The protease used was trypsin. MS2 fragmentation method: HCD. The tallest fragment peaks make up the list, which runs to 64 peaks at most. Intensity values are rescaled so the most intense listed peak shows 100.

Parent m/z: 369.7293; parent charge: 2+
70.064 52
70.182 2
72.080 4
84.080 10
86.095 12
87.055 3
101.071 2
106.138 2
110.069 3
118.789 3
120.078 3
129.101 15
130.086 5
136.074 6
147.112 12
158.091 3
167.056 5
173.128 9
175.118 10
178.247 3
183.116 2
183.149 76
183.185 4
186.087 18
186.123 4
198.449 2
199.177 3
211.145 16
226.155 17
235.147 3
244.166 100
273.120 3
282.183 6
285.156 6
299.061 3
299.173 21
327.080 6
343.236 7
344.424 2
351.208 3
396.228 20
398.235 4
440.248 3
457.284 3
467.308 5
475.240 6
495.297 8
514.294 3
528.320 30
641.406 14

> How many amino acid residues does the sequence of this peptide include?
Its length is 7 residues.

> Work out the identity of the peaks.
147.112 y1 +K, 244.166 y2 +P, 343.236 y3 +V, 457.284 y4 +N, 528.320 y5 +A, 641.406 y6 +I, 211.145 b2 +PI, 282.183 b3 +A, 396.228 b4 +N, 495.297 b5 +V, 130.086 y1-NH3, 226.155 y2-H2O, 440.248 y4-NH3, 183.149 a2, 186.087 internal AN, 285.156 internal ANV, 299.173 internal IAN, 70.064 immonium P, 72.080 immonium V, 86.095 immonium L/I, 87.055 immonium N

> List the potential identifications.
- PIANVPK, 99%